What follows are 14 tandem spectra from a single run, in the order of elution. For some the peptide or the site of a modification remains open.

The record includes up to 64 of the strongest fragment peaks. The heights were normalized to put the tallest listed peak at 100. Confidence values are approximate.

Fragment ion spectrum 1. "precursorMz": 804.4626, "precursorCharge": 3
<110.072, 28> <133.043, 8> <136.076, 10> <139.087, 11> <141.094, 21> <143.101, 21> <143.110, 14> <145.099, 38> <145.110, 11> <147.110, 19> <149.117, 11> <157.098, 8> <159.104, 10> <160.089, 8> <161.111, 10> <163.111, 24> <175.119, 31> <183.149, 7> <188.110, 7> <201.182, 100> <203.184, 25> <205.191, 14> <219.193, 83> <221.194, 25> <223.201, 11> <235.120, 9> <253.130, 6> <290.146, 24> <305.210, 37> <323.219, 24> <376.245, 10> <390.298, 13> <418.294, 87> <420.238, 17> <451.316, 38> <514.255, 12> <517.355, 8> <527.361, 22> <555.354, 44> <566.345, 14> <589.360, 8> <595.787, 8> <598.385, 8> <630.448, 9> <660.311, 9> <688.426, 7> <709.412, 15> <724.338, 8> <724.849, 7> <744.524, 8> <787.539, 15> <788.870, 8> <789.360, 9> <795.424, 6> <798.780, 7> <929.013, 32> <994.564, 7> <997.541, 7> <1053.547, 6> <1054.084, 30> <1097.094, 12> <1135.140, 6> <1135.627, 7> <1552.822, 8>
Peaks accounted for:
- y1, 451.316
- y2, 598.385
- y6²⁺, 709.412
- y10²⁺, 929.013
- y11²⁺, 997.541
- b1, 418.294
- b2, 555.354
- b6, 994.564
- a1, 390.298
- a2, 527.361
- p-NH3³⁺, 798.780
- imm. H, 110.072
- cleaved tag, 305.210
Best candidate: (+304.21)-LHPINDK(+304.21)EEEFK(+304.21) 65% / none of these 35%
Neutral mass: 2410.366 Da

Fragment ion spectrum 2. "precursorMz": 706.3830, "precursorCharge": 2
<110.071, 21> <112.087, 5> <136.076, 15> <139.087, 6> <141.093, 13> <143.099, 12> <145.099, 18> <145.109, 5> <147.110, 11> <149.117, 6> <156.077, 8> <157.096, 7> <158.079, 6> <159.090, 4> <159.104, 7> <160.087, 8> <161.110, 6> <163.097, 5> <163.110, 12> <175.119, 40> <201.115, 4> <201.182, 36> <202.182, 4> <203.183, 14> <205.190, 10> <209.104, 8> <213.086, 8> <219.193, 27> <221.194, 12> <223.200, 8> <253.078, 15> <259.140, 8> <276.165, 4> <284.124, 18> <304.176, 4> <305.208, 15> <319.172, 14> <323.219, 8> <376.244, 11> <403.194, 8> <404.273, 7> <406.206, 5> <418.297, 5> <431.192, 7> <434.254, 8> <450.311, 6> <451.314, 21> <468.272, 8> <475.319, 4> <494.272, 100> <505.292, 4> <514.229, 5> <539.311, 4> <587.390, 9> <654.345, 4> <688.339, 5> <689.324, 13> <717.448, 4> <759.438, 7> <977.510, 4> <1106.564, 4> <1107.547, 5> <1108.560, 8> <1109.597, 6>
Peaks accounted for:
- y1, 175.119
- y3, 319.172
- y9, 977.510
- b1, 434.254
- b2, 505.292
- b4, 717.448
- y5-NH3, 514.229
- imm. R-NH3, 112.087
- imm. Y, 136.076
Best candidate: (+304.21)-EALVYPDGSR as its M+1 isotope 50% / none of these 50%
Neutral mass: 1410.751 Da (M+1 peak)

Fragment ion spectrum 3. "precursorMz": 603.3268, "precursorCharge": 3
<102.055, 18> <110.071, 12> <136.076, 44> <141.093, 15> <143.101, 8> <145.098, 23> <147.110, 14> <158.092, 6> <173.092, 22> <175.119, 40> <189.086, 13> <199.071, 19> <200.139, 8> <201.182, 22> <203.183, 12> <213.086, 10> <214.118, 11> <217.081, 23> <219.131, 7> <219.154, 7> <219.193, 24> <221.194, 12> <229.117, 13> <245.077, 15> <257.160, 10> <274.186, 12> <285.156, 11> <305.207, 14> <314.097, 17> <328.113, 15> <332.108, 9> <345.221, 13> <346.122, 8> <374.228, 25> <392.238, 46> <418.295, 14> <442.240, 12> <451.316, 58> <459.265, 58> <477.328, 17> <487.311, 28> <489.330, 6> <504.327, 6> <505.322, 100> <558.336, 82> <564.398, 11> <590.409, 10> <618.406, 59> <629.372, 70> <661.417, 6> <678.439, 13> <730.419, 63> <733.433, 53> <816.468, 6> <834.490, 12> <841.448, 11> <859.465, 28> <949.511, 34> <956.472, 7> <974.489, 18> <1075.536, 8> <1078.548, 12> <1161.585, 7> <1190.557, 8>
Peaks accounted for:
- y1, 175.119
- y2, 274.186
- y3, 345.221
- y4, 459.265
- y5, 558.336
- y6, 629.372
- y7, 730.419
- y8, 859.465
- y9, 974.489
- y10, 1075.536
- y11, 1190.557
- b1, 392.238
- b2, 505.322
- b3, 618.406
- b4, 733.433
- b5, 834.490
- b6, 949.511
- b7, 1078.548
- y1-NH3, 158.092
- y2-NH3, 257.160
- y4-NH3, 442.240
- y8-H2O, 841.448
- y9-H2O, 956.472
- b2-H2O, 487.311
- b5-H2O, 816.468
- b8-H2O, 1161.585
- a2, 477.328
- a3, 590.409
- internal-TA-CO, 145.098
- internal-TA, 173.092
- internal-DT-CO, 189.086
- internal-DT-H2O, 199.071
- internal-VN, 214.118
- internal-DT, 217.081
- internal-ID, 229.117
- internal-DE, 245.077
- internal-AVN, 285.156
- internal-DTD-H2O, 314.097
- internal-TDE-H2O, 328.113
- internal-DTD, 332.108
- internal-TDE, 346.122
- imm. E, 102.055
Best candidate: (+304.21)-SLIDTDETAVNAVR 99%
Neutral mass: 1806.959 Da
Stretches of unproven order: none

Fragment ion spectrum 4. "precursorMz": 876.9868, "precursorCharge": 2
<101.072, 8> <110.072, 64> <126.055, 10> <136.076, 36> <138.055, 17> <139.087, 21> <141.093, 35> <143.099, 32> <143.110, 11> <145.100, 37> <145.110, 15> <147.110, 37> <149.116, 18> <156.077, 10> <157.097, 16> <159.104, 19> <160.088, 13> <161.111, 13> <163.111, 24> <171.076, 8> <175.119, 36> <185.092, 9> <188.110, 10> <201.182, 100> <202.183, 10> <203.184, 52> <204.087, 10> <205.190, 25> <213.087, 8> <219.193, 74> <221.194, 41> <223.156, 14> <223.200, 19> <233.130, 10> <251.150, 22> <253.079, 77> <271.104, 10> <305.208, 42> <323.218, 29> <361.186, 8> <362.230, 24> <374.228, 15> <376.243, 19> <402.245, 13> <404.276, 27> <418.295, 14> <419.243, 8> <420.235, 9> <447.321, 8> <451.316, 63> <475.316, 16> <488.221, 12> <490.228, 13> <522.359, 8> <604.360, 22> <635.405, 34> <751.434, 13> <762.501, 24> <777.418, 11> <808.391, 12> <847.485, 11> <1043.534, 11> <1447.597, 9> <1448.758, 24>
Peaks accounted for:
- y1, 451.316
- y2, 522.359
- y5²⁺, 420.235
- b1, 362.230
- b2, 475.316
- b3, 604.360
- b4, 751.434
- b6, 1043.534
- a2, 447.321
- imm. Y, 136.076
Best candidate: (+304.21)-GLEFYETSAK(+304.21) 90%
Neutral mass: 1751.959 Da
Stretches of unproven order: T7-S8

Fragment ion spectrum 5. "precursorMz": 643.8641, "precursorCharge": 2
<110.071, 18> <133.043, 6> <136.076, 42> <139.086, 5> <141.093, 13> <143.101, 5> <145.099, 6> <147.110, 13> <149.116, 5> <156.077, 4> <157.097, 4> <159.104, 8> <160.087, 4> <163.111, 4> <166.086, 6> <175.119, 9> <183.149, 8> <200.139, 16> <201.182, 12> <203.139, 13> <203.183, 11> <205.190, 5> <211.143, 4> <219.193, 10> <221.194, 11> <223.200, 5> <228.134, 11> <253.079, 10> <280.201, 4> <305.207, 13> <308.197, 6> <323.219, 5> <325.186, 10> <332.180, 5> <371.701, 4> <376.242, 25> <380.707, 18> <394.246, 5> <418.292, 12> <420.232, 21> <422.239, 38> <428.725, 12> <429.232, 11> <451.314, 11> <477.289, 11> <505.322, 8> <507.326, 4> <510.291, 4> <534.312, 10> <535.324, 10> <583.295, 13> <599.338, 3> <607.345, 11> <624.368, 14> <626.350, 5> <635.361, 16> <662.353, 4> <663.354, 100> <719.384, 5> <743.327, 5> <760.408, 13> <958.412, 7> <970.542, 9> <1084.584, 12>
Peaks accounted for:
- y2, 203.139
- y6, 624.368
- b1, 376.242
- b2, 477.289
- b3, 534.312
- b4, 663.354
- b5, 760.408
- b7, 970.542
- b8, 1084.584
- y5-NH3, 510.291
- y6-NH3, 607.345
- a4, 635.361
- internal-PLN, 325.186
- internal-PPLN, 422.239
Best candidate: (+304.21)-ATGEPPLNLA 99%
Neutral mass: 1285.714 Da
Stretches of unproven order: P6-L7, L9-A10

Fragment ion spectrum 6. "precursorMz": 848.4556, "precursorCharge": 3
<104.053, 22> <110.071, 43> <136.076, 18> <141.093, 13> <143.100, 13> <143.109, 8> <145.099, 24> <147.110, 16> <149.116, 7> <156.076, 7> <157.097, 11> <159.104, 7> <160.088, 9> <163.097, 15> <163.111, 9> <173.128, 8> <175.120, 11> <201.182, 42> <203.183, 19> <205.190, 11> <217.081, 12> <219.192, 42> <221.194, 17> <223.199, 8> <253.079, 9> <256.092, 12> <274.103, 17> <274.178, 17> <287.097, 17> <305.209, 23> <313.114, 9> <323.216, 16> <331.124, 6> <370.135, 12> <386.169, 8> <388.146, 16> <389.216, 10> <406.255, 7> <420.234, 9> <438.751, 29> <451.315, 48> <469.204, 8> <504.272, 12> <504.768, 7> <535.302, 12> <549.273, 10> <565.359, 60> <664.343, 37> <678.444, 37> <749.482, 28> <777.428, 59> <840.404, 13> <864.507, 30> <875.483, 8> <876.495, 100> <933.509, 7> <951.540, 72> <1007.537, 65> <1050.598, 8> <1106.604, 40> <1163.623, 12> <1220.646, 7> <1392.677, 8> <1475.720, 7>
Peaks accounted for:
- y1, 451.315
- y2, 565.359
- y3, 678.444
- y4, 749.482
- y5, 864.507
- y6, 951.540
- y7, 1050.598
- b1, 406.255
- b2, 535.302
- b3, 664.343
- b4, 777.428
- b5, 876.495
- b6, 1007.537
- b7, 1106.604
- b8, 1163.623
- b9, 1220.646
- b12-H2O, 1475.720
- internal-VG, 157.097
- internal-DT, 217.081
- internal-GDT-H2O, 256.092
- internal-GDT, 274.103
- internal-GGGD, 287.097
- internal-GGDT, 331.124
- imm. M, 104.053
Best candidate: (+304.21)-TEEIVMVGGGDTVSN(+0.98)AINK(+304.21) 99%
Neutral mass: 2542.345 Da
Stretches of unproven order: G10-T12

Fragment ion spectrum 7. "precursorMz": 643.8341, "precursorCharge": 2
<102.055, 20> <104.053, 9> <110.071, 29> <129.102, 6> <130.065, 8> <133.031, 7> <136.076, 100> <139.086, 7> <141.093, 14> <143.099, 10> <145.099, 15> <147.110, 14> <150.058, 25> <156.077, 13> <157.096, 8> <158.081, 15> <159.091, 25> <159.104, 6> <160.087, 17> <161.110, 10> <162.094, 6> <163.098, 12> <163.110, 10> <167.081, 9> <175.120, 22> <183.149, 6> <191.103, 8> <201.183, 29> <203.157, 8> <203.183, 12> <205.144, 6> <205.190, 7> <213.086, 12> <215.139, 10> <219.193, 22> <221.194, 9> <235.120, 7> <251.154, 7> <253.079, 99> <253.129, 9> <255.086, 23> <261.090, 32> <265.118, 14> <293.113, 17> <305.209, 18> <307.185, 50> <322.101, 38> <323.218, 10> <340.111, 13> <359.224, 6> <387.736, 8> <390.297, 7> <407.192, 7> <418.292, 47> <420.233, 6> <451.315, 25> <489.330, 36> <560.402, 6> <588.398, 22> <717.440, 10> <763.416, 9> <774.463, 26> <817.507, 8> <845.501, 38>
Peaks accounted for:
- y1, 150.058
- b1, 418.292
- b2, 489.330
- b3, 588.398
- b4, 717.440
- b5, 774.463
- b6, 845.501
- y2-H2O, 261.090
- a1, 390.297
- a3, 560.402
- a6, 817.507
- imm. E, 102.055
- imm. M, 104.053
- imm. Y, 136.076
- cleaved tag, 305.209
Best candidate: (+304.21)-LAVEGAYEM 99%
Neutral mass: 1285.654 Da
Stretches of unproven order: Y7-E8

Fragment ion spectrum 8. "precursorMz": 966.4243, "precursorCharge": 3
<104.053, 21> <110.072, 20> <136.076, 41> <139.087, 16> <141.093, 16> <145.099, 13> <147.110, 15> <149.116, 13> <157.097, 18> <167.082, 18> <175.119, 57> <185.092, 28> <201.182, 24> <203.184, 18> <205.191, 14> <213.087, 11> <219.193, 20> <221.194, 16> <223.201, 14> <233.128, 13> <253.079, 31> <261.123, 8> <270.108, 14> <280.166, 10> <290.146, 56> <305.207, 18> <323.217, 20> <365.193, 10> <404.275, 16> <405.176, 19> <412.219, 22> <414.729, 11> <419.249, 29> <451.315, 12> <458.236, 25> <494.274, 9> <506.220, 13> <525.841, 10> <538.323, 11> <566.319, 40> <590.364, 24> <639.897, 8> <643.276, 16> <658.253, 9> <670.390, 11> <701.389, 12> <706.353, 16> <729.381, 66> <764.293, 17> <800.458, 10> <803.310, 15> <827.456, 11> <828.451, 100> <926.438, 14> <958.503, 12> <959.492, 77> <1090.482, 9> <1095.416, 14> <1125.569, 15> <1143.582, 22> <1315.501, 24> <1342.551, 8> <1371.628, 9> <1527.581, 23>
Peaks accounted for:
- y1, 175.119
- y2, 290.146
- y3, 405.176
- y4, 506.220
- y5, 643.276
- y6, 803.310
- y8, 1095.416
- y10, 1315.501
- y10²⁺, 658.253
- y12, 1527.581
- y12²⁺, 764.293
- b2, 566.319
- b3, 729.381
- b4, 828.451
- b5, 959.492
- b7, 1143.582
- b7-H2O, 1125.569
- a2, 538.323
- a3, 701.389
- a4, 800.458
- internal-PS-CO, 157.097
- internal-PS-H2O, 167.082
- internal-PS, 185.092
- internal-PD, 213.087
- internal-PDG, 270.108
- internal-PSIN, 412.219
- imm. M, 104.053
- imm. H, 110.072
- imm. Y, 136.076
Best candidate: (+304.21)-NFYVMPSINPDGYEYC(+57.02)HTDDR 99%
Neutral mass: 2896.251 Da
Stretches of unproven order: N1-F2, P6-S7, I8-N9, P10-D11, G12-Y13, E14-Y15

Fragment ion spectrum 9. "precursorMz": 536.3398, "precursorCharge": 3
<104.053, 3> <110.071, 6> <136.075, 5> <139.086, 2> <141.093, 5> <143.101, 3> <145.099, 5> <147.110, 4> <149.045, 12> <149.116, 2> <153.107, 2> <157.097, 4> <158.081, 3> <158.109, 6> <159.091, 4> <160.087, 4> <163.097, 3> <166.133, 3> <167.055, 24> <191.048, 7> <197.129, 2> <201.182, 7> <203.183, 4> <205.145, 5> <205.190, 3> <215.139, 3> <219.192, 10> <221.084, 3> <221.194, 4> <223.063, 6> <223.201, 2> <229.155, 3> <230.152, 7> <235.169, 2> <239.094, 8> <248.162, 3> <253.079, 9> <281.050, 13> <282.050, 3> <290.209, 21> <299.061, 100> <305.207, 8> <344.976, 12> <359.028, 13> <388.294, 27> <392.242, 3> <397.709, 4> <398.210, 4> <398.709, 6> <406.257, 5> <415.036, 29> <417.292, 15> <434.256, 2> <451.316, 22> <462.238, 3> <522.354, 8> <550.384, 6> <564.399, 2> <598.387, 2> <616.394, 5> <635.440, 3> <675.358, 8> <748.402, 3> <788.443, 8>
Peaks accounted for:
- y1, 451.316
- y2, 522.354
- y3, 635.440
- b1, 392.242
- b4, 675.358
- b5, 788.443
Best candidate: (+304.21)-SPEGILALAK(+304.21) 80% / none of these 20%
Neutral mass: 1605.998 Da

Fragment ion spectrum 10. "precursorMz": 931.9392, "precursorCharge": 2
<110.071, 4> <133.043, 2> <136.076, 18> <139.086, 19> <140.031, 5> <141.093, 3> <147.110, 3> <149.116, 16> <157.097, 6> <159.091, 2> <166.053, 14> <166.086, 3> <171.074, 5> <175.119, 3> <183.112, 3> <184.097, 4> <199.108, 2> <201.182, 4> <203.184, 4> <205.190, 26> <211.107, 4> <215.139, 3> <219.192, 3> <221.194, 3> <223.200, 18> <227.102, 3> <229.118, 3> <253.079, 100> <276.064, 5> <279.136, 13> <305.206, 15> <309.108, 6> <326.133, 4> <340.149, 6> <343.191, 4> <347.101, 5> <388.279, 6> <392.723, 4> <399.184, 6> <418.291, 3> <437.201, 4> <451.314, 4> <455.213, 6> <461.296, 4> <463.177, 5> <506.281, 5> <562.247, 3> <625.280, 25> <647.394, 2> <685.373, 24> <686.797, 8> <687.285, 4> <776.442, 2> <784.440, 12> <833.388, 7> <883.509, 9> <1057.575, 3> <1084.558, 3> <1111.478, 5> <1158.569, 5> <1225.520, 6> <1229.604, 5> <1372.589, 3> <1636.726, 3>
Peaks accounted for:
- y1, 166.053
- y2, 279.136
- b3, 506.281
- b6, 833.388
- b8, 1111.478
- b9, 1225.520
- b10, 1372.589
- y2-CH4SO, 215.139
- imm. Y, 136.076
Best candidate: (+304.21)-GGSPDDYDNFVILM(+15.99) 90%
Neutral mass: 1861.864 Da
Stretches of unproven order: G1-S3, P4-D6, Y7-D8, V11-I12

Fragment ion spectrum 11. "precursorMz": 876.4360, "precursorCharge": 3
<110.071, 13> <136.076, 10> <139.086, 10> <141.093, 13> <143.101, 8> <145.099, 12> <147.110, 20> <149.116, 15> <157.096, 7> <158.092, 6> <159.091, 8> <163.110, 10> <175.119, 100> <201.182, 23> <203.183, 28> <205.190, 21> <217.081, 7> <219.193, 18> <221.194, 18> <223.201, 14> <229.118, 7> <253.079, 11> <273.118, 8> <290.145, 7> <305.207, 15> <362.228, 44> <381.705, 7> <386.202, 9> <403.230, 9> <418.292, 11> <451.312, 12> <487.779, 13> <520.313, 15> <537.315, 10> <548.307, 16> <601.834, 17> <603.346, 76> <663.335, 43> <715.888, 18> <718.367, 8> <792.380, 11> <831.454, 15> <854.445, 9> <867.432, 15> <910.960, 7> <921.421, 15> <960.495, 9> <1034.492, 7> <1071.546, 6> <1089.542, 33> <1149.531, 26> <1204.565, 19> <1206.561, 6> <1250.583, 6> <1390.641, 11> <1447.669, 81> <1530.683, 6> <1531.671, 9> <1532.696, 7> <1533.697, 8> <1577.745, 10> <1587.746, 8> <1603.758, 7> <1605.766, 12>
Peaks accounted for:
- y8, 921.421
- b4²⁺, 381.705
- b6²⁺, 487.779
- b7²⁺, 537.315
- b8²⁺, 601.834
- b10²⁺, 715.888
- b13²⁺, 910.960
- y2-H2O, 217.081
Best candidate: (+304.21)-RGEDIVVEIDFENLQETTES 90%
Neutral mass: 2626.286 Da
Stretches of unproven order: R1-D4, I5-V6, I9-D10, F11-E12, L14-S20

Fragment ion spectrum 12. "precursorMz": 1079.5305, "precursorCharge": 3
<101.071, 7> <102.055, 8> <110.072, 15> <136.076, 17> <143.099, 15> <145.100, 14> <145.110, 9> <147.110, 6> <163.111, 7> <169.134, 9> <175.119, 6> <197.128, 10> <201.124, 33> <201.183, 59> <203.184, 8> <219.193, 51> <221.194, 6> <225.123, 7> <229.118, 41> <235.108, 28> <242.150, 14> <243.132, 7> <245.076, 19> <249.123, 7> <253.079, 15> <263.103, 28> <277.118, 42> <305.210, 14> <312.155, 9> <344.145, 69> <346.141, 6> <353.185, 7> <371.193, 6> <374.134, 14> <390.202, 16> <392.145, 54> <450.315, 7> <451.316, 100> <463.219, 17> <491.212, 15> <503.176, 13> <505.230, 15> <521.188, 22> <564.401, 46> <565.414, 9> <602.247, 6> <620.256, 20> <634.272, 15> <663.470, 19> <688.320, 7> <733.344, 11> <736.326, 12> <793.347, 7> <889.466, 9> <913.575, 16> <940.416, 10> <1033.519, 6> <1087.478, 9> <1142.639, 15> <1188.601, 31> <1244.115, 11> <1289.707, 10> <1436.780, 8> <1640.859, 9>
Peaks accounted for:
- y1, 451.316
- y2, 564.401
- y3, 663.470
- y5, 913.575
- y8, 1142.639
- y9, 1289.707
- y10, 1436.780
- y12, 1640.859
- y13²⁺, 889.466
- y19²⁺, 1188.601
- b2, 229.118
- b3, 344.145
- b4, 491.212
- b5, 620.256
- b6, 733.344
- y20-NH3²⁺, 1244.115
- b5-H2O, 602.247
- a2, 201.124
- a4, 463.219
- internal-PV-CO, 169.134
- internal-PV, 197.128
- internal-EL-H2O, 225.123
- internal-DF-CO, 235.108
- internal-LQ, 242.150
- internal-EL, 243.132
- internal-ED, 245.076
- internal-FE-CO, 249.123
- internal-DF, 263.103
- internal-FE, 277.118
- internal-PVD, 312.155
- internal-ELQ, 371.193
- internal-EDF-H2O, 374.134
- internal-FEL, 390.202
- internal-EDF, 392.145
- internal-DFEL, 505.230
- internal-EDFE, 521.188
- imm. Q, 101.071
- imm. E, 102.055
- imm. H, 110.072
- imm. Y, 136.076
- cleaved tag, 305.210
Best candidate: VEDFELQPVDEGTHGFFFGGDSYVIK(+304.21) 99%
Neutral mass: 3235.570 Da
Stretches of unproven order: V1-E2, P8-T13, G15-F16, G19-D21, S22-Y23

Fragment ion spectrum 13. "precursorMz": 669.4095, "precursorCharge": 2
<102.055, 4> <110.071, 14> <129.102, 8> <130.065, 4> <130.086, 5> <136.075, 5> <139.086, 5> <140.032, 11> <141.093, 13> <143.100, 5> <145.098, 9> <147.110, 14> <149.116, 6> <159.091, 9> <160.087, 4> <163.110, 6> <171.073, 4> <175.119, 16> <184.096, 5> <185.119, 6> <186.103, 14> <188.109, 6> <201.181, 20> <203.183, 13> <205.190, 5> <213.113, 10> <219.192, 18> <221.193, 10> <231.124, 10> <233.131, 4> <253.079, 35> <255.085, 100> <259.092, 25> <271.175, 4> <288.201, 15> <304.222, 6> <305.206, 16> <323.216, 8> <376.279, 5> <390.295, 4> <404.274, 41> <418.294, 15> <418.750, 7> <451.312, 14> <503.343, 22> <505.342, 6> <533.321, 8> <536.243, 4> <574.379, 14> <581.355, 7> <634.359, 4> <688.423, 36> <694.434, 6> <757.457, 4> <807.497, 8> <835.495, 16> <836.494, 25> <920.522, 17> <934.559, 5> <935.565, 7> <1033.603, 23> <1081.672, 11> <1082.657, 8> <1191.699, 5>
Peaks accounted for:
- y1, 175.119
- y2, 288.201
- y6, 757.457
- y7, 920.522
- b1, 418.294
- b2, 581.355
- b3, 694.434
- y2-NH3, 271.175
- b6-NH3, 1033.603
- a1, 390.295
- imm. E, 102.055
- imm. Y, 136.075
Best candidate: (+304.21)-LYLVQELR 55% / none of these 45%
Neutral mass: 1336.804 Da

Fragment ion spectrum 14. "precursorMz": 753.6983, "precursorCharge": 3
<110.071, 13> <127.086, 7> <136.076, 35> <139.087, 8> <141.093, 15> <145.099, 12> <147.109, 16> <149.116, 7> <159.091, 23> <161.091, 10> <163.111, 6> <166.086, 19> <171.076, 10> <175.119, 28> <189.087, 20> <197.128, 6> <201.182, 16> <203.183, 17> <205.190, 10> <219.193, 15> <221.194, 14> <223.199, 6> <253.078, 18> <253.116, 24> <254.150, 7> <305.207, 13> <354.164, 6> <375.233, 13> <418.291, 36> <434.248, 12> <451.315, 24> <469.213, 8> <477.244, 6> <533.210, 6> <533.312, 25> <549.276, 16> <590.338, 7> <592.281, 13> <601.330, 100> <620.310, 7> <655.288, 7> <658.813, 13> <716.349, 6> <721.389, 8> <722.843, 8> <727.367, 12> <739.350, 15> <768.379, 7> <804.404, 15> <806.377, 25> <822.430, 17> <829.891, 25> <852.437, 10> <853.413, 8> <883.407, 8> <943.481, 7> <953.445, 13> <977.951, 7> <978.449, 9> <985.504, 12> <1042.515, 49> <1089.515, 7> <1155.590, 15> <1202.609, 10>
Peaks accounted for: no assignments
Best candidate: none found
Neutral mass: 2258.073 Da

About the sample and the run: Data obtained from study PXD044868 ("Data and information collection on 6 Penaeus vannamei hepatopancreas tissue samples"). The biological material was derived from Penaeus vannamei. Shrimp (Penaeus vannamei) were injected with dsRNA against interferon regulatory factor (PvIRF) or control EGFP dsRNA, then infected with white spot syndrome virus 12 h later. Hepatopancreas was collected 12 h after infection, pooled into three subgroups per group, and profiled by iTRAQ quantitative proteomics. Experimental condition: material: hepatopancreas; treatment: white spot syndrome virus infection; time: 12 h post infection. The proteins were cleaved with trypsin. MS/MS acquired on Q Exactive HF.